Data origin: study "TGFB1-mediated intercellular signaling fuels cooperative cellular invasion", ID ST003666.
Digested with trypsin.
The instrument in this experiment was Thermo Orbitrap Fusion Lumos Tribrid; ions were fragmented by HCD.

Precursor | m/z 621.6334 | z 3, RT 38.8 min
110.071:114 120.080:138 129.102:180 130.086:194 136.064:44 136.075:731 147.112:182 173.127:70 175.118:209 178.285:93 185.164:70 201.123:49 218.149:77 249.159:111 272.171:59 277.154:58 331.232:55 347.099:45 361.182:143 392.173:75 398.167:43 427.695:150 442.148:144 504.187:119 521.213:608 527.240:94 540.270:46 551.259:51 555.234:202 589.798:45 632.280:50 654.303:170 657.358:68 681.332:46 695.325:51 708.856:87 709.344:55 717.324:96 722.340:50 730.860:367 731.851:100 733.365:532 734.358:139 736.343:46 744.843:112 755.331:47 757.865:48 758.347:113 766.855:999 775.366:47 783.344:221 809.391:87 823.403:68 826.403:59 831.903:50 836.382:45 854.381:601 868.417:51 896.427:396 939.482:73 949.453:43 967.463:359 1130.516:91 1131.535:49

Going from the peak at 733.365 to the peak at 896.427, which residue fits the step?
Taking the difference yields 163.062, in agreement with tyrosine (Y), residue mass 163.063.

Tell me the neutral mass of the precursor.
Multiplying (m/z − 1.00728) by 3 gives a neutral mass of 1861.878 Da.

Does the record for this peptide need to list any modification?
Yes. Modification(s): carbamidomethylation on C1 and carbamidomethylation on C13.

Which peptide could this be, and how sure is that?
{"C[Carbamidomethyl]GSHLVEALYLVC[Carbamidomethyl]GER": "99%"}

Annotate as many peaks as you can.
136.075 imm Y
521.213 y4
854.381 b8
733.365 y6
896.427 y7
967.463 b9
783.344 b7
175.118 y1
555.234 b5
654.303 b6
427.695 b8^2
442.148 b4
361.182 y3
504.187 y4-NH3
110.071 imm H
249.159 int LY-CO
527.240 a5
392.173 b7^2
277.154 int LY
347.099 int C[Carbamidomethyl]GE
949.453 b9-H2O

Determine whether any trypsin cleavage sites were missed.
Missed cleavages: none.

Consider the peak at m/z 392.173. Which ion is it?
m/z 392.173 is labelled b7^2, which refers to the first 7 residues (CGSHLVE), charge 2+.